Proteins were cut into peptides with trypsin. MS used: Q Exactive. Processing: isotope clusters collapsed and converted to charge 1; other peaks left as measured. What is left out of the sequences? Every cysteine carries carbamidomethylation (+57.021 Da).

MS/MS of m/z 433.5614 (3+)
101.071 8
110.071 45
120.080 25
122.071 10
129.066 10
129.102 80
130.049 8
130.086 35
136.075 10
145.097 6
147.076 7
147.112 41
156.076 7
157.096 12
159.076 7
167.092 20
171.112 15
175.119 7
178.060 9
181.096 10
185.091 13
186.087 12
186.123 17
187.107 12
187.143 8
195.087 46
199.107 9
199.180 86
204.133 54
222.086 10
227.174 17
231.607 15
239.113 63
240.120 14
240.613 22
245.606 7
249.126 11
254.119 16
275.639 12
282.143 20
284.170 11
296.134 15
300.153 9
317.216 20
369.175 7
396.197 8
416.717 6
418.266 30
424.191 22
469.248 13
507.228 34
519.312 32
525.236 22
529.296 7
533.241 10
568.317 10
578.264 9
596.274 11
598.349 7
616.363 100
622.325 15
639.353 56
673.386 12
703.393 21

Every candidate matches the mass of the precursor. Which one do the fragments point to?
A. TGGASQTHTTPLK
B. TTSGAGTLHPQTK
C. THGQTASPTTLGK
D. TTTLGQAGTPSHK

Choice C, THGQTASPTTLGK.

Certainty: 99%
Explained peaks: 101.07 -> Imm-Q | 110.07 -> Imm-H | 129.10 -> y1-H2O | 130.09 -> y1-NH3 | 147.11 -> y1 | 157.10 -> internal SP-CO | 159.08 -> internal AS | 167.09 -> internal HG-CO | 171.11 -> internal LG | 181.10 -> internal PT-H2O | 185.09 -> internal SP | 186.09 -> internal GQ | 186.12 -> y2-H2O | 187.11 -> y2-NH3 | 195.09 -> internal HG | 199.11 -> internal PT | 204.13 -> y2 | 239.11 -> b2 | 254.12 -> b5-H2O²⁺ | 282.14 -> internal PTT-H2O | 296.13 -> b3 | 300.15 -> internal PTT | 317.22 -> y3 | 396.20 -> a4 | 418.27 -> y4 | 424.19 -> b4 | 507.23 -> b5-H2O | 519.31 -> y5 | 525.24 -> b5 | 578.26 -> b6-H2O | 596.27 -> b6 | 598.35 -> y6-H2O | 616.36 -> y6 | 703.39 -> y7